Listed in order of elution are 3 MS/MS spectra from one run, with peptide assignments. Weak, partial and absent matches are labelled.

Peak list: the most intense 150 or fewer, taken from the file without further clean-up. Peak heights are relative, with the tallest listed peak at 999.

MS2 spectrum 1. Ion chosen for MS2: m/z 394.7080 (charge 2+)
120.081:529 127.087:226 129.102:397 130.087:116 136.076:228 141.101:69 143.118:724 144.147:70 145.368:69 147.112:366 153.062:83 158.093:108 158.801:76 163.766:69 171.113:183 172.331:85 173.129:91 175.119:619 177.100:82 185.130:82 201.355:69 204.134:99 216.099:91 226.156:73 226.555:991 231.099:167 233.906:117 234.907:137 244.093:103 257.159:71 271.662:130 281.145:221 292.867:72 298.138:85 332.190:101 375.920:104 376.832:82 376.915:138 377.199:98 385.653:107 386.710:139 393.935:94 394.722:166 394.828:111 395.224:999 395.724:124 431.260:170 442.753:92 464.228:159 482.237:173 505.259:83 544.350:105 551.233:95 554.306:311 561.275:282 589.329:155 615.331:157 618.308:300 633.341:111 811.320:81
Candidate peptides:
#1 GLGPAM[Oxidation]AR - low, 60%
Ion assignments:
a2 143.118
y1-17 158.093
b2 171.113
y1 175.119
y5(2+) 281.145
y4 464.228
y6-64 554.306
y5 561.275
y6 618.308

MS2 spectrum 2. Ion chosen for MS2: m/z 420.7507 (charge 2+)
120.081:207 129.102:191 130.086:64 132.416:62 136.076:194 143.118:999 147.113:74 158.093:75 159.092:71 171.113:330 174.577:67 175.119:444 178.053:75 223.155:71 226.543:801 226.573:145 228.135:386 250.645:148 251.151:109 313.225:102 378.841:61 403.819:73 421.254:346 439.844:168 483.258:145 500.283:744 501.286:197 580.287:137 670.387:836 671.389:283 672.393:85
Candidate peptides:
#1 AVGLPLDR - low, 55%
Ion assignments:
a2 143.118
y1-17 158.093
b2 171.113
y1 175.119
b3 228.135
y4(2+) 250.645
y4-17 483.258
y4 500.283
y4 isotope 501.286
y6 670.387
y6 isotope 671.389
y6 2nd isotope 672.393

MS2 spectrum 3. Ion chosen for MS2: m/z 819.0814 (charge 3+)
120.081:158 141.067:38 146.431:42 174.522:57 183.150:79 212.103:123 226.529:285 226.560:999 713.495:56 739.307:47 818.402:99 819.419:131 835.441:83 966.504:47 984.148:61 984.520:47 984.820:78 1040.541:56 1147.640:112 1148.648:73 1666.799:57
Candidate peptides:
#1 ASAFFFDALSNHPSLYLQDLAK - low, 60%
Ion assignments:
imm. F 120.081
b2-18 141.067
b3-18 212.103
y15(2+) 835.441
y17(2+) 966.504
y10 1147.640
y10 isotope 1148.648

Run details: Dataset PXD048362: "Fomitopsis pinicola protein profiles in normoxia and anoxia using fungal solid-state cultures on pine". The sample derives from Fomitopsis pinicola. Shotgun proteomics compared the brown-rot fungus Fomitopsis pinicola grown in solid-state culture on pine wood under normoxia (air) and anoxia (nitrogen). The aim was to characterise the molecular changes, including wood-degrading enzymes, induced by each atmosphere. enzyme=trypsin. Spectra were acquired on Orbitrap Exploris 480.